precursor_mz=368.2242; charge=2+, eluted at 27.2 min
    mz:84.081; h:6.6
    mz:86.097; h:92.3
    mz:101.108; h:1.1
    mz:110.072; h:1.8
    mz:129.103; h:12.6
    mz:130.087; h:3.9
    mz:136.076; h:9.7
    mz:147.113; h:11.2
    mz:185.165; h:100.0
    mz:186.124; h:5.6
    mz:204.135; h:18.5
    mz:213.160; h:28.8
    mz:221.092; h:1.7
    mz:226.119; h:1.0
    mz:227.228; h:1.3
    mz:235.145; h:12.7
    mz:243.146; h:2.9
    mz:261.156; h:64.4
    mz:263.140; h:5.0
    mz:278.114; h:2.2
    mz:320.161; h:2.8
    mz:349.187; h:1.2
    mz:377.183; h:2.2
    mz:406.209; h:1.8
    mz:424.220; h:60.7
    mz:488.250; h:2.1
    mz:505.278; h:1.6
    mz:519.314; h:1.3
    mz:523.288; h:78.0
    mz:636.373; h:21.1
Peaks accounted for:
185.17  a2
86.10  imm. L/I
523.29  y5
261.16  y3
424.22  y4
213.16  b2
636.37  y6
204.14  y2
235.15  VY-28 internal
129.10  y1-18
147.11  y1
136.08  imm. Y
84.08  imm. K-17
186.12  y2-18
263.14  VY internal
130.09  y1-17
243.15  y3-18
320.16  VYG internal
278.11  YGG internal
377.18  VYGG internal
406.21  y4-18
221.09  YG internal
101.11  imm. K
Sequence: VIVYGGK
Match confidence: very strong
Other contenders: n/a
Modifications: none; Elemental formula: C35H58N8O9; Precursor mass error: +1.6 ppm; Intensity explained: 98%; Order taken from the database: none

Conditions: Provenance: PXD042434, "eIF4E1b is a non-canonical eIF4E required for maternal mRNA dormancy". The sample comes from Danio rerio. Digestion: trypsin. Fragmentation technique: HCD.